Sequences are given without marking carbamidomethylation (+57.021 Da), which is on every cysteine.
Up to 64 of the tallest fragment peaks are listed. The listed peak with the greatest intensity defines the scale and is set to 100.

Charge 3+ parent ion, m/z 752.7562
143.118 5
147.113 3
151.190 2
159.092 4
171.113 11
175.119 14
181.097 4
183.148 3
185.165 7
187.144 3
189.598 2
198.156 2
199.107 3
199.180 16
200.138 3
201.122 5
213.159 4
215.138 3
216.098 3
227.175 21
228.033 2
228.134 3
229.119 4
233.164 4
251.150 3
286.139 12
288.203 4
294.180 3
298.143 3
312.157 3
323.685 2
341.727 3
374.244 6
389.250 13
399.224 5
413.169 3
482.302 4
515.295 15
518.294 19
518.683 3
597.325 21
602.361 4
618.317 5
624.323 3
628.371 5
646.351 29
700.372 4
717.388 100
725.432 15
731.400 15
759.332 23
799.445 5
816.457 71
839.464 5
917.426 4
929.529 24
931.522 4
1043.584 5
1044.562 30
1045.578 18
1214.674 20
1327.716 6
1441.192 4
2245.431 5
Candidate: ILFLDEPTIGLDIVAQETIR
Match confidence: 99%
PTMs: none | Molecular formula: C103H170N24O32 | Precursor error: +2.4 ppm | Explained intensity: 69% | Bond coverage: 14 of 19 | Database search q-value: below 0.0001 | Protein: ABC-type daunorubicin resistance ATP-binding protein (drrA, Q6MHF8) | Location: 178-197 | Neutral mass: 2255.247 Da
Peak assignments: 143.118 internal IG-CO, 171.113 internal IG, 175.119 y1, 181.097 internal PT-H2O, 185.165 internal IV-CO, 187.144 internal TI-CO, 199.107 internal PT, 199.180 a2, 201.122 internal LD-CO, 213.159 internal IV, 215.138 internal TI, 227.175 b2, 229.119 internal LD, 286.139 internal GLD, 288.203 y2, 374.244 b3, 389.250 y3, 399.224 internal IGLD, 518.294 y4, 597.325 internal PTIGLD, 602.361 b5, 646.351 y5, 717.388 y6, 731.400 b6, 816.457 y7, 1044.562 y9, 1214.674 y11, 1327.716 b12

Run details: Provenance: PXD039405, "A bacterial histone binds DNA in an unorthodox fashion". Sample conditions: organism: Bdellovibrio bacteriovorus; material: cells; extract: whole cell extract; method: Q Exactive, HCD, 120 min gradient. Protease for the digest: trypsin. Method used for fragmentation: HCD.